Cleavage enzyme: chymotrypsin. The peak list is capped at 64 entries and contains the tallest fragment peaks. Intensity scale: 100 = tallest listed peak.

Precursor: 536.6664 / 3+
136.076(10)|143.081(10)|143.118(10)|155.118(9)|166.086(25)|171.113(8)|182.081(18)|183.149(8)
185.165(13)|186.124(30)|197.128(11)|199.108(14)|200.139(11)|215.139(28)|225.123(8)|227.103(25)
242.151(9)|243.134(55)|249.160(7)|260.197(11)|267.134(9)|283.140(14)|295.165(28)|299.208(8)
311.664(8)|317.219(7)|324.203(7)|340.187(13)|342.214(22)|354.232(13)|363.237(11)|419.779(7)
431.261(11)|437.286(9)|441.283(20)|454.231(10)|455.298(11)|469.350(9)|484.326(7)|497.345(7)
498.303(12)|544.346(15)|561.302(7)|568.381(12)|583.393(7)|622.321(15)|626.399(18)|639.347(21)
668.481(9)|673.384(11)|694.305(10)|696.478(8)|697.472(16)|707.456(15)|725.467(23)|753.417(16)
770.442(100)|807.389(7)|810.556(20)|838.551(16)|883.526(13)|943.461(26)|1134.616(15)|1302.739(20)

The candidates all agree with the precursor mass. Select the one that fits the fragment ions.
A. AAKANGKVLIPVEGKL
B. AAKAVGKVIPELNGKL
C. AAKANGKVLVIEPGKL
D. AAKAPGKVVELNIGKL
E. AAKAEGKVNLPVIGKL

AAKAVGKVIPELNGKL, candidate B. Matched b and y ions by option: 4 for A, 16 for B, 4 for C, 5 for D and 4 for E.

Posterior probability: 99%
What each peak is: 260.20 y2, 317.22 y3, 431.26 y4, 544.35 y5, 673.38 y6, 770.44 y7, 883.53 y8, 143.08 b2, 342.21 b4, 441.28 b5, 498.30 b6, 626.40 b7, 725.47 b8, 363.24 b8++, 838.55 b9, 419.78 b9++, 299.21 y3-H2O, 753.42 y7-NH3, 324.20 b4-H2O, 707.46 b8-H2O, 354.23 b8-H2O++, 697.47 a8, 810.56 a9, 340.19 int. IPE, 454.23 int. PELN, 639.35 int. PELNGK